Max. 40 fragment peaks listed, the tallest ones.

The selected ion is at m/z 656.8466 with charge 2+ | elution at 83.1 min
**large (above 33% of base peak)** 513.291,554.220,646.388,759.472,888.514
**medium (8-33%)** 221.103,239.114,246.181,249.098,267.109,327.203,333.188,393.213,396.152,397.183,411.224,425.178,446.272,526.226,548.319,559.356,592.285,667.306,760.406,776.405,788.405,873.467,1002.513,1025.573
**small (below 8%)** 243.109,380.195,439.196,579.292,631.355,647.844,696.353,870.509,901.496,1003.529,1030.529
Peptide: SAEHEISIISAR
Estimated probability: 99%
PTMs: none; Elemental formula: C55H93N17O20; From protein: D-alanine--D-alanine ligase (ddl, Q8KCR8); Protein positions: 14-25
Peak identities: 333.188: y3 +SAR | 446.272: y4 +I | 559.356: y5 +I | 646.388: y6 +S | 759.472: y7 +I | 888.514: y8 +E | 1025.573: y9 +H | 513.291: y9++ | 425.178: b4 | 554.220: b5 +E | 667.306: b6 +I | 870.509: y8-H2O | 397.183: a4 | 526.226: a5 | 647.844: precursor-H2O++ | 239.114: internal-EH-CO | 249.098: internal-EH-H2O | 267.109: internal-EH | 380.195: internal-HEI | 396.152: internal-EHE
Likely co-fragmented peptide: SGYQRPVIEGGQM[Oxidation]PIYR [z=3] - 548.319: y4 | 592.285: b5 | 788.405: b7 | 901.496: b8 | 1030.529: b9

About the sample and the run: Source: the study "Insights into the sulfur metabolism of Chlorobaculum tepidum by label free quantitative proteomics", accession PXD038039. Sample: Chlorobaculum tepidum TLS. Conditions of this sample: material: whole cell lysate; time: 20 hours post incubation. Proteins were cut into peptides with trypsin. Peptide fragmentation: HCD.